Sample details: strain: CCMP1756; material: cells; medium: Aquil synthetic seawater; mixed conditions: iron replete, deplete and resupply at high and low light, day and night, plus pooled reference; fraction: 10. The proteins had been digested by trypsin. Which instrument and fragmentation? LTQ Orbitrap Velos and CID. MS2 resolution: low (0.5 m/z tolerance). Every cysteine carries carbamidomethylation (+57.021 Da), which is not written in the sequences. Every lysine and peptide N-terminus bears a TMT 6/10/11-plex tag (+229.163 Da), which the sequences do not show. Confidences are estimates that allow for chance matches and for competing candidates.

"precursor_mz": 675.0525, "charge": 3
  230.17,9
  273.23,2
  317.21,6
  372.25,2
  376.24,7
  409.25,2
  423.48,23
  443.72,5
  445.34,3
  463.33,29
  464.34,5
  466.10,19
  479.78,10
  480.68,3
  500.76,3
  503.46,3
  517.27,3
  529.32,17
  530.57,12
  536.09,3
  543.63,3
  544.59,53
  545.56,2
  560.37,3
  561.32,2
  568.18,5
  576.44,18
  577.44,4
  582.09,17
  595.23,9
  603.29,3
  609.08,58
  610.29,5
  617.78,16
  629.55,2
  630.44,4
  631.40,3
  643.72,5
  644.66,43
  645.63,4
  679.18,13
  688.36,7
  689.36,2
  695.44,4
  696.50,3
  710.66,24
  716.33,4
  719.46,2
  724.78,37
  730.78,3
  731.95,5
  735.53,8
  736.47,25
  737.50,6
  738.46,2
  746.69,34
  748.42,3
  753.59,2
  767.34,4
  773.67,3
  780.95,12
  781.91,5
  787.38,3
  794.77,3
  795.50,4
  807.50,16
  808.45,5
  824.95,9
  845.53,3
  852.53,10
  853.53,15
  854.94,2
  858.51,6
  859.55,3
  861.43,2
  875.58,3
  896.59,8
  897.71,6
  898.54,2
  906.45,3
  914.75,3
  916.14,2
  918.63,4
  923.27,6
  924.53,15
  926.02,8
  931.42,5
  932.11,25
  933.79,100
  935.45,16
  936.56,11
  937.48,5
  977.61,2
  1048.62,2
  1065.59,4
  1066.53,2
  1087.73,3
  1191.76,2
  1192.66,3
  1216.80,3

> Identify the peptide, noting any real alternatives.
{"SKGNIEEACLSK": "confident"}

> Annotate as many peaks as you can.
376.24	y_1
463.33	y_2
576.44	y_3
736.47	y_4
807.50	y_5
1065.59	y_7
317.21	b_1
845.53	b_4
423.48	b_4 2+
479.78	b_5 2+
1087.73	b_6
544.59	b_6 2+
1216.80	b_7
609.08	b_7 2+
644.66	b_8 2+
724.78	b_9 2+
780.95	b_10 2+
445.34	y_2-H2O
719.46	y_4-NH3
464.34	y_2 iso1
577.44	y_3 iso1
737.50	y_4 iso1
808.45	y_5 iso1
1066.53	y_7 iso1

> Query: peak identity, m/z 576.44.
At m/z 576.44: y_3, corresponding to the last 3 residues (LSK), charge 1+.